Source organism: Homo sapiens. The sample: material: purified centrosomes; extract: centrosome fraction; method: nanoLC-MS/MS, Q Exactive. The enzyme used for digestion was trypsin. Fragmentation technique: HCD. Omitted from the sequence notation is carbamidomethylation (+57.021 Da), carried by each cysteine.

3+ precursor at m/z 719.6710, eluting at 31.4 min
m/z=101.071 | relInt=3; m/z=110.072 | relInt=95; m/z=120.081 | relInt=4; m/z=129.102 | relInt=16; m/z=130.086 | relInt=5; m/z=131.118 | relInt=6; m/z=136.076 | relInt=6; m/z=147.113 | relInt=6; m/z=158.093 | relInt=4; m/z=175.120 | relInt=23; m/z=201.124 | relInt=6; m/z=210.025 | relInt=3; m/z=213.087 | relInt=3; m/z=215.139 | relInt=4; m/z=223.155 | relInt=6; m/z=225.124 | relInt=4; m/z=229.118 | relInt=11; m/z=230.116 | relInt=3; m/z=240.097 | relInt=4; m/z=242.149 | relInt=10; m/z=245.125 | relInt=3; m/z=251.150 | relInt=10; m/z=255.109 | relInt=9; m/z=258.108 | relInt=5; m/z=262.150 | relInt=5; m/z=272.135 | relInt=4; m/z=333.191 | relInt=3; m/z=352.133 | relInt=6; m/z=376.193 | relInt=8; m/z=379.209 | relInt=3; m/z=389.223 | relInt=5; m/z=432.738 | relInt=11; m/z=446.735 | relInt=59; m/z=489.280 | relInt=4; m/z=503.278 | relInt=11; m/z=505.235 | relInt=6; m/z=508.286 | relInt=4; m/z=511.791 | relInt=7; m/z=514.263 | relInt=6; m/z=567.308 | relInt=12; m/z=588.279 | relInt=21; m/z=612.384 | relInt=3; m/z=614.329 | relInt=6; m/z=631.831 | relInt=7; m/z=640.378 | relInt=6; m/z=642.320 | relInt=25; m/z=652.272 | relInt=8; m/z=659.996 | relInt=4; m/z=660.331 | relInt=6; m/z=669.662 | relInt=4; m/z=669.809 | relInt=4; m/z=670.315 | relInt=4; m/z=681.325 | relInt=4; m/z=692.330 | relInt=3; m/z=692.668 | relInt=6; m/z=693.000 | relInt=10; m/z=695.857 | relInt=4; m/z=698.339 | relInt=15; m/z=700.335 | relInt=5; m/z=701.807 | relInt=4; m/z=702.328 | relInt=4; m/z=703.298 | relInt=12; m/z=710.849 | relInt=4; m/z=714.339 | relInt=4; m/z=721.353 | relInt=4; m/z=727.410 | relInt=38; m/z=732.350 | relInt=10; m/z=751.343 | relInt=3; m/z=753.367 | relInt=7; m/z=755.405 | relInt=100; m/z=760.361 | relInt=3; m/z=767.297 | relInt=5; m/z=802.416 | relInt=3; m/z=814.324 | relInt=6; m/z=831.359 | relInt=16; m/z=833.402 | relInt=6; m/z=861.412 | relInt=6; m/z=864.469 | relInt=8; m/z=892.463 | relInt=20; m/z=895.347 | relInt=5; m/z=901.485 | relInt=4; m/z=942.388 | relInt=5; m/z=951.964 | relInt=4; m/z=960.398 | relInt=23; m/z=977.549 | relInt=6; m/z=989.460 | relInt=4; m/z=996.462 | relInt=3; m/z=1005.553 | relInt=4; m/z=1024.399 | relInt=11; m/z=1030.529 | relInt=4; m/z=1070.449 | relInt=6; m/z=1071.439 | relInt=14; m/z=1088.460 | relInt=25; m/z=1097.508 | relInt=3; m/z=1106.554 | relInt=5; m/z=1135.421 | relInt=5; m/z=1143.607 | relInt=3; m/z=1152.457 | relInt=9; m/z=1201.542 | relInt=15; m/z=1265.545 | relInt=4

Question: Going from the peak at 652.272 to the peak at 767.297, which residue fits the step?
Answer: The residue mass of aspartate (D) is 115.027, which matches the gap of 115.025.

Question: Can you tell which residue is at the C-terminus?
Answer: Arginine, i.e. R.

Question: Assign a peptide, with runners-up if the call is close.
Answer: DRLEGAIHLQEQDM(+15.99)ENSR
Conf.: confident, 99%
Next best: none close

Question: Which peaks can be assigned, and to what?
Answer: {"101.071": "imm Q", "110.072": "imm H", "158.093": "y1-NH3", "175.120": "y1", "223.155": "int. IH-CO", "240.097": "int. QE-H2O", "242.149": "int. LQ", "245.125": "y2-NH3", "251.150": "int. IH", "255.109": "b2-NH3", "258.108": "int. QE", "262.150": "y2", "272.135": "b2", "376.193": "y3", "379.209": "int. HLQ", "446.735": "b8²⁺", "503.278": "b9²⁺", "505.235": "y4", "514.263": "b4", "567.308": "b10²⁺", "614.329": "a6", "631.831": "b11²⁺", "642.320": "b6", "652.272": "y5", "669.809": "y11-CH4SO²⁺", "670.315": "y11-CH4SO²⁺ iso1", "681.325": "y17³⁺", "695.857": "b12²⁺", "698.339": "precursor-CH4SO³⁺", "701.807": "y11²⁺", "703.298": "y6-CH4SO", "727.410": "a7", "753.367": "b13²⁺", "755.405": "b7", "767.297": "y6", "831.359": "y7-CH4SO", "864.469": "a8", "892.463": "b8", "895.347": "y7", "960.398": "y8-CH4SO", "977.549": "a9", "1005.553": "b9", "1024.399": "y8", "1088.460": "y9-CH4SO", "1135.421": "y9-NH3", "1152.457": "y9", "1201.542": "y10-CH4SO", "1265.545": "y10"}